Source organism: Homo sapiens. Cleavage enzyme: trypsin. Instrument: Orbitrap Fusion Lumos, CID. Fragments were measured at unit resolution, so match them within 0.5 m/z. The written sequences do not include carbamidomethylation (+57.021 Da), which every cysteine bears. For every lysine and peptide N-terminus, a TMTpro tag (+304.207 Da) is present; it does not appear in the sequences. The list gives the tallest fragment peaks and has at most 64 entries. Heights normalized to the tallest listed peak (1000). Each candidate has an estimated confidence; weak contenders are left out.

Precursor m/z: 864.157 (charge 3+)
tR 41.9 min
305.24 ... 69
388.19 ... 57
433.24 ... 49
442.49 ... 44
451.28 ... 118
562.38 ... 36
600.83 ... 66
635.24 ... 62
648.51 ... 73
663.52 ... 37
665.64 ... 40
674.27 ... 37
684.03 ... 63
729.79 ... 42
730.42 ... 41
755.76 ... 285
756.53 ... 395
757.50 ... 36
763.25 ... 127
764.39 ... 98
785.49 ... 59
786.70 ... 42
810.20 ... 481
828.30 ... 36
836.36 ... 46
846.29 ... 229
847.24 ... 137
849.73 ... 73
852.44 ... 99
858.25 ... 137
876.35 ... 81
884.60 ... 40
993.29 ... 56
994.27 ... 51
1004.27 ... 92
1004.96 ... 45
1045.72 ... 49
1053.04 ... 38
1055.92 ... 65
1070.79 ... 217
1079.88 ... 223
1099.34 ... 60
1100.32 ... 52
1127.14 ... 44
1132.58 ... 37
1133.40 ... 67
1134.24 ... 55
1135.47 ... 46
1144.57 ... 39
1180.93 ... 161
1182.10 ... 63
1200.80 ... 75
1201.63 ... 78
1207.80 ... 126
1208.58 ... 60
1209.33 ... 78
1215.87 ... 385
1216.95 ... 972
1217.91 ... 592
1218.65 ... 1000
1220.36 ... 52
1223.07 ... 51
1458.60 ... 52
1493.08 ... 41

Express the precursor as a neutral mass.
Evaluating 3 × (m/z − 1.00728) gives 2589.449 Da.

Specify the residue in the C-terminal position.
Lysine, written K.

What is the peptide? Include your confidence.
QATSALQQEETSEKK (99%)

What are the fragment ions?
y1 +K 451.28, y5 1200.80, y5 2+ 600.83, y7 +EE 1458.60, y7 2+ 729.79, y14 2+ 1079.88, b5 763.25, b6 +L 876.35, b7 +Q 1004.27, b8 +Q 1132.58, b4-H2O 674.27, b14 2+ or y14-H2O 2+ 1070.79

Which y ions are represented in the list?
y1, y5, y7 and y14.